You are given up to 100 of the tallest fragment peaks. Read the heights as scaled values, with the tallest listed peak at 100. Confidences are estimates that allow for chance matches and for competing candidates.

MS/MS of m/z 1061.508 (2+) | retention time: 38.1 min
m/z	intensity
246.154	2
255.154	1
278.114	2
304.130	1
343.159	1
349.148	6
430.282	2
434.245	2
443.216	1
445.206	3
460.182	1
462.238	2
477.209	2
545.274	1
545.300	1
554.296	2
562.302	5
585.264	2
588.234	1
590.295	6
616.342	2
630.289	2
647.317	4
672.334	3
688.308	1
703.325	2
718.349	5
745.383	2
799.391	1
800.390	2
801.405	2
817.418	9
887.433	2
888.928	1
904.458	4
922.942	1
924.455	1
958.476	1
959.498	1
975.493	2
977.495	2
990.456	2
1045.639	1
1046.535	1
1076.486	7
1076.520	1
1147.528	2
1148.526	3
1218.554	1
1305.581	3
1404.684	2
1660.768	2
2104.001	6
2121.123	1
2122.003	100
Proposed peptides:
1. YNALQGAVSAASEDEADIAAR: 99%
Modified residues: none; Formula: C88H140N26O35; Calculated mass: 2120.9974 Da; Observed mass: 2121.001 Da; Order not shown by the fragments: Y1-N2, S12-D14, I18-A19, A20-R21
Fragment annotation:
mz,ion
246.154,y(2)
430.282,y(4)
545.300,y(5)
616.342,y(6)
745.383,y(7)
1076.486,y(10)
1147.528,y(11)
1218.554,y(12)
1305.581,y(13)
1404.684,y(14)
1660.768,y(17)
887.433,y(18)^2+
922.942,y(19)^2+
278.114,b(2)
349.148,b(3)
462.238,b(4)
590.295,b(5)
647.317,b(6)
718.349,b(7)
817.418,b(8)
904.458,b(9)
975.493,b(10)
1046.535,b(11)
445.206,b(4)-NH3
630.289,b(6)-NH3
800.390,b(8)-NH3
958.476,b(10)-NH3
562.302,a(5)
2122.003,parent

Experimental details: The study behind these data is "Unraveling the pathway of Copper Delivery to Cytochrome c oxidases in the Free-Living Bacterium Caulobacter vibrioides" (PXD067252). The sample originates from Caulobacter vibrioides NA1000. The sample: strain: NA1000; material: whole cells. The proteins had been digested by trypsin. Acquired on timsTOF Pro.